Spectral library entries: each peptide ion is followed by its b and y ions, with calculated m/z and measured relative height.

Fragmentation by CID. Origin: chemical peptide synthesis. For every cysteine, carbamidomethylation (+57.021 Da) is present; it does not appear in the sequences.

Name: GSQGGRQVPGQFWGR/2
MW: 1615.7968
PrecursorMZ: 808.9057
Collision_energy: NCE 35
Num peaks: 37
232.140 1 y2
273.119 1 b3
330.141 1 b4
336.165 1 b7++
387.162 1 b5
418.220 5 y3
424.214 1 y7++
434.225 1 b9++
526.765 4 b11++
537.778 1 y9++
543.263 14 b6
565.288 9 y4
600.299 3 b12++
615.828 2 y10++
644.339 5 y11++
671.322 13 b7
672.850 9 y12++
693.339 6 b13++
693.347 6 y5
721.850 1 b14++
736.879 9 y13++
750.368 5 y6
770.390 51 b8
780.395 4 y14++
847.421 100 y7
867.443 2 b9
924.465 5 b10
946.489 18 y8
1052.523 12 b11
1074.548 17 y9
1199.592 12 b12
1230.649 1 y10
1287.671 1 y11
1344.692 1 y12
1385.671 3 b13
1442.692 8 b14
1472.751 1 y13

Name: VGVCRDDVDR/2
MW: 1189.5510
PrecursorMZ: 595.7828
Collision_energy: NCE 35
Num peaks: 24
175.119 21 y1
256.166 1 b3
290.146 3 y2
310.138 2 y5++
344.166 1 b6++
388.188 2 y6++
389.214 74 y3
401.679 1 b7++
416.196 1 b4
451.213 1 b8++
468.204 1 y7++
504.241 36 y4
508.727 3 b9++
517.738 3 y8++
546.249 4 y9++
572.297 6 b5
619.268 7 y5
687.324 39 b6
775.369 1 y6
802.351 100 b7
901.420 9 b8
935.400 1 y7
1016.447 87 b9
1034.468 7 y8

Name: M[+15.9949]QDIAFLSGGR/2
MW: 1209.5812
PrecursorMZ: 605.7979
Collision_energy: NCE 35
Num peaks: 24
175.119 1 y1
232.140 2 y2
245.143 1 y5++
276.101 17 b2
289.162 14 y3
354.195 1 y7++
376.194 50 y4
391.128 27 b3
410.737 1 y8++
468.251 2 y9++
489.278 40 y5
504.212 44 b4
532.280 4 y10++
575.249 27 b5
636.346 57 y6
707.383 100 y7
722.318 18 b6
820.468 33 y8
835.402 19 b7
922.434 9 b8
935.495 48 y9
979.455 2 b9
1036.477 2 b10
1063.553 4 y10